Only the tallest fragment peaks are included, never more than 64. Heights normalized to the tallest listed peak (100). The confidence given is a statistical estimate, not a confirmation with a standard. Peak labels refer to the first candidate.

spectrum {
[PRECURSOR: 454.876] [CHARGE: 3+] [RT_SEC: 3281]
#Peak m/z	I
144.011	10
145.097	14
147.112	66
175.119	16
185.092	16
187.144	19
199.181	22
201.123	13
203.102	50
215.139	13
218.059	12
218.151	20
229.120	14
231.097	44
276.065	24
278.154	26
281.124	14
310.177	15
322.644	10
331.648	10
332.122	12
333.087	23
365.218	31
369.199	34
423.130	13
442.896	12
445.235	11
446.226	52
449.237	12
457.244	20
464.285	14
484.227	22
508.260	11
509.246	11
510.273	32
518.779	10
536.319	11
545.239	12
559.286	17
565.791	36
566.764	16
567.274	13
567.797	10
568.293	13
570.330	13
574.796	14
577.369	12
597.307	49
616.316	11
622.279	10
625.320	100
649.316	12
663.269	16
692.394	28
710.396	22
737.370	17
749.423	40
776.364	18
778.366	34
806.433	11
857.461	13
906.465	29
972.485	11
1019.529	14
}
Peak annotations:
* 203.102 = a2
* 597.307 = y5
* 231.097 = b2
* 369.199 = y3
* 692.394 = y6-H2O
* 484.227 = y4
* 710.396 = y6
* 175.119 = y1
* 566.764 = y9++
* 423.130 = int(DC(+57.02)F)
* 857.461 = y7
* 509.246 = y8++
* 622.279 = y10-H2O++
Proposed peptide: TEDC(+57.02)FILDHGR
How sure: 0.99
Molecular formula: C57H87N17O20S
Calculated mass: 1361.6034 Da
Explained intensity: 24%
Bonds covered: 8 of 10
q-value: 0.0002
Another precursor seems to contribute: C(+57.02)GDLVFAK (2+), giving y1 147.112, b2 218.059, y2 218.151, b3 333.087, y3 365.218, y4 464.285, b5 545.239, y5 577.369

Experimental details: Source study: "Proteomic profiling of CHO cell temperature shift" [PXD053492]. The sample is from Cricetulus griseus. Peptides were generated by digestion with trypsin. Peptides were fragmented with HCD and the spectra were recorded on Orbitrap Eclipse.